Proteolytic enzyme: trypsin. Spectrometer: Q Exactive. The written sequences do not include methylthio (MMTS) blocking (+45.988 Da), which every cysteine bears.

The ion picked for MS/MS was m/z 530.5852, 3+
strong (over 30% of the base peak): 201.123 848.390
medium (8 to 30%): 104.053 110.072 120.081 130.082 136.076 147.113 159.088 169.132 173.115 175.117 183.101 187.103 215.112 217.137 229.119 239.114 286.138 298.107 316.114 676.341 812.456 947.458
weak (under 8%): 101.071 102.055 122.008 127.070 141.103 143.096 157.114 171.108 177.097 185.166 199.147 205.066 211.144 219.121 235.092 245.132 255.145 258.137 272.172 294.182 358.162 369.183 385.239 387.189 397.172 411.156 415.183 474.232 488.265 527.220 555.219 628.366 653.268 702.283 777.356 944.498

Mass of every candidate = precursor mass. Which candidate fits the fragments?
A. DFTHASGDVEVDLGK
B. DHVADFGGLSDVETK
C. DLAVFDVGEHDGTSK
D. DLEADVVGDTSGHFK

The peptide is DLEADVVGDTSGHFK (D). Matched b and y ions: 1 for A, 1 for B, 2 for C and 9 for D.

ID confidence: 99%
Identified fragments:
| m/z | ion |
|---|---|
| 102.055 | E immonium |
| 110.072 | H immonium |
| 120.081 | F immonium |
| 147.113 | y1 |
| 201.123 | a2 |
| 229.119 | b2 |
| 286.138 | internal ADV |
| 294.182 | y2 |
| 316.114 | internal EAD |
| 358.162 | b3 |
| 415.183 | internal EADV |
| 474.232 | y9^2 |
| 488.265 | y4 |
| 676.341 | y6 |
| 848.390 | y8 |
| 947.458 | y9 |